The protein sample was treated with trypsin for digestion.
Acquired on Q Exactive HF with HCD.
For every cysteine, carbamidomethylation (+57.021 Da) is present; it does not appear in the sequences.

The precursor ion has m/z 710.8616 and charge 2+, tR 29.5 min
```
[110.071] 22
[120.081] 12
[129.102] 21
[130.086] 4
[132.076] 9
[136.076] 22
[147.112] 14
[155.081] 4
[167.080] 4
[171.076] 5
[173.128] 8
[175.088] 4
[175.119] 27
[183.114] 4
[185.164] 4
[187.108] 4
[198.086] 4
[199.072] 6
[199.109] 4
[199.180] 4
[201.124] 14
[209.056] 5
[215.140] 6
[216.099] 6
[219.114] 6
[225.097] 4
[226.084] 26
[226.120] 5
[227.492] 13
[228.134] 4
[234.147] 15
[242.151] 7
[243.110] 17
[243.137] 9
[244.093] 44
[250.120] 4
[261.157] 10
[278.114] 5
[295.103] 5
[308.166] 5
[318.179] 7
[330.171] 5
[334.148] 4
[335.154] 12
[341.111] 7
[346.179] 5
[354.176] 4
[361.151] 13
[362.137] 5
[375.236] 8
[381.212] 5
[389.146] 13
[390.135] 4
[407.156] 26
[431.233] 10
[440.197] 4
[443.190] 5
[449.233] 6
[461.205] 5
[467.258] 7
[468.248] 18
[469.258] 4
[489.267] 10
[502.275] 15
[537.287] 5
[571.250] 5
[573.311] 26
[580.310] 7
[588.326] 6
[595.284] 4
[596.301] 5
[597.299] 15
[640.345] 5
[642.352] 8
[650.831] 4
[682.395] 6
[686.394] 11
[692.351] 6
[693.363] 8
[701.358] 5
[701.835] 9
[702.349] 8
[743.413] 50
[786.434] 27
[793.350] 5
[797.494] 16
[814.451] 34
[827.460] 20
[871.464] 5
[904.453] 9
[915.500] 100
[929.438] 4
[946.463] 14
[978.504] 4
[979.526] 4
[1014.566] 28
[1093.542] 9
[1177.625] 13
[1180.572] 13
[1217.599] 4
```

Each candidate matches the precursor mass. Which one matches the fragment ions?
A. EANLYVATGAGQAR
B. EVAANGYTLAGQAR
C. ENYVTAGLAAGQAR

Answer: C
Matched fragment ions of the b and y series: 3 for A, 3 for B and 12 for C.

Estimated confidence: 0.99
Identified fragments: 136.076 Y immonium, 173.128 int(VT-CO), 175.119 y1, 183.114 int(VT-H2O), 201.124 int(VT), 216.099 a2, 226.084 b2-H2O, 242.151 int(AGL), 244.093 b2, 250.120 int(NY-CO), 278.114 int(NY), 389.146 b3-H2O, 407.156 b3, 431.233 y4, 502.275 y5, 573.311 y6, 580.310 y12-H2O^2+, 686.394 y7, 702.349 p-NH3^2+, 743.413 y8, 814.451 y9, 915.500 y10, 1014.566 y11, 1177.625 y12